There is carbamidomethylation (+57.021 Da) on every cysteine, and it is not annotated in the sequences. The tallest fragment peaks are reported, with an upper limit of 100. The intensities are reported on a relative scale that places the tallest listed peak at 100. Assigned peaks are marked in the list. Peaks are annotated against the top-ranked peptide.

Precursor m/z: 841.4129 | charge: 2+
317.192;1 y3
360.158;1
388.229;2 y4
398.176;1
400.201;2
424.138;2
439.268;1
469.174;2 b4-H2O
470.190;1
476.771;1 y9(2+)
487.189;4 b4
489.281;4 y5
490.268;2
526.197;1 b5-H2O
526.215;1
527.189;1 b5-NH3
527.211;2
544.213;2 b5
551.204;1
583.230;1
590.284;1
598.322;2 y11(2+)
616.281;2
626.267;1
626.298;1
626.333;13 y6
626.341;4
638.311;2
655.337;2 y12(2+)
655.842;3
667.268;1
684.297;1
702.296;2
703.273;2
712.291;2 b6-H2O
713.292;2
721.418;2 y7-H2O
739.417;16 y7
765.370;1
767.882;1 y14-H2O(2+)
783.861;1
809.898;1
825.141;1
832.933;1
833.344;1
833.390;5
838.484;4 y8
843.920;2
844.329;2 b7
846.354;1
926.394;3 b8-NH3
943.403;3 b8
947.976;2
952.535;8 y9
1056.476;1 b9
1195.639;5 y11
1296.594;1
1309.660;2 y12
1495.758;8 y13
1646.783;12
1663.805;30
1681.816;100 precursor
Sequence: EGWNGWNVLHTAAAR - 99%
Modifications: none
Mass error: -0.5 ppm
Matched intensity: 66%
Taxon: Caulobacter vibrioides
Stretches of unproven order: E1-G2, A13-R15

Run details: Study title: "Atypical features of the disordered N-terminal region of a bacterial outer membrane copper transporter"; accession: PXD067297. Taxonomy: Caulobacter vibrioides NA1000. Recorded for this sample: strain: NA1000; medium: PYE. Digestion enzyme: trypsin. Acquired on timsTOF Pro.